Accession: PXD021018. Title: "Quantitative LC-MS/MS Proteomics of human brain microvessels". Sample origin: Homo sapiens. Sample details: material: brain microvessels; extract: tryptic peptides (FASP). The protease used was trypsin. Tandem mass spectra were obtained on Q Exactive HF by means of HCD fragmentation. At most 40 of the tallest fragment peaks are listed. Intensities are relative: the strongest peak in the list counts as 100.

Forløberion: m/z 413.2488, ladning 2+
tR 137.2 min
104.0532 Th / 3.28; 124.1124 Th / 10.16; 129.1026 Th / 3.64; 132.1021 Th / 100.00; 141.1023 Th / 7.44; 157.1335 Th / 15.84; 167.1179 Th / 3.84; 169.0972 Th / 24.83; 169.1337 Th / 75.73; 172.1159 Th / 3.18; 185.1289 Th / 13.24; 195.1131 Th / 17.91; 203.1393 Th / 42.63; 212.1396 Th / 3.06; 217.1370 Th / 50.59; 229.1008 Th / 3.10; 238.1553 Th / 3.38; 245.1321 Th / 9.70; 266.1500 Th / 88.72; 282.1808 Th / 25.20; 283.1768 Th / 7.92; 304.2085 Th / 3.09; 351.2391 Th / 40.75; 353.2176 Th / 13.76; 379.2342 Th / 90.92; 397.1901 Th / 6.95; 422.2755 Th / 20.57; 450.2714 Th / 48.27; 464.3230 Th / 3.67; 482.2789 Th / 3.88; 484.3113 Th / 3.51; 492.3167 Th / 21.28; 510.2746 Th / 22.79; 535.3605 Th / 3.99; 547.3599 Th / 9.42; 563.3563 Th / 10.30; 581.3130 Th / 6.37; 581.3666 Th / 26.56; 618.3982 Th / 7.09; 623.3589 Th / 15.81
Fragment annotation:
132.1021: y1 +L
203.1393: y2 +A
484.3113: y5 +PAL
581.3666: y6 +P
245.1321: b2 +IM
510.2746: b5 +PPA
623.3589: b6 +L
185.1289: y2-H2O
217.1370: a2
482.2789: a5
266.1500: int PPA
282.1808: int PAL
353.2176: int PALA
379.2342: int PPAL
397.1901: int MPPA
450.2714: int PPALA
104.0532: imm M
Best hit: IMPPALAL
Chance of being right: 99%
Modifications: none
Elemental formula: C39H68N8O9S
Matched intensity: 65%
Cleavages seen: 5 of 7
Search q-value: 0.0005
Termini: one end was not made by the enzyme